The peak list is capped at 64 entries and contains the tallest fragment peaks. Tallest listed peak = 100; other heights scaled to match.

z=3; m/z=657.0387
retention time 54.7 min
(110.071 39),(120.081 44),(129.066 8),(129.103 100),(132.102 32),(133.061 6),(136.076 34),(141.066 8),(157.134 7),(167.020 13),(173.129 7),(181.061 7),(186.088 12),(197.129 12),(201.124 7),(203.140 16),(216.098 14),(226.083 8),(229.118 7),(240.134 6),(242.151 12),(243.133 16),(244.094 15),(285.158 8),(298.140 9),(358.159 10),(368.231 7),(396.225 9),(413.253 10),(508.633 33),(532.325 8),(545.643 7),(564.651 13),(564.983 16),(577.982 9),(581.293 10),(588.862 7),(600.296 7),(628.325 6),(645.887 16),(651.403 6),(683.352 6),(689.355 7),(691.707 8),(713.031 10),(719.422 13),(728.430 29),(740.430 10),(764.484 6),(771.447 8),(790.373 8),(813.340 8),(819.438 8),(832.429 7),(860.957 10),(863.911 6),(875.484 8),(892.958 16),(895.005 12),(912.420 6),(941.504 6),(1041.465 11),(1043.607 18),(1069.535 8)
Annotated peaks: immonium F 120.081 | y1 132.102 | y2 203.140 | y3-H2O 242.151 | b4-NH3 396.225 | b4 413.253 | b10^2+ 532.325 | b11^2+ 588.862 | b13^2+ 645.887 | b14^2+ 719.422 | b18-NH3^2+ 875.484
Peptide call: KNGIPANRIVLGGFSQGGAL
Probability: 90%
Elemental formula: C87H145N27O25 | Precursor error: +1.9 ppm | Share of listed intensity explained: 20% | Bond coverage: 7 of 19 | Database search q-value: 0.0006 | Protein: Acyl-protein thioesterase 2 (LYPLA2, O95372) | Residues the ladder does not order: K1-I4, P5-V10, S15-G18

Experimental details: The study's record names Escherichia coli and Homo sapiens. The sample: strain: A549; material: cells. These peptides were analyzed without prior protease digestion. Instrument: Orbitrap Exploris 480 (fragmentation by HCD).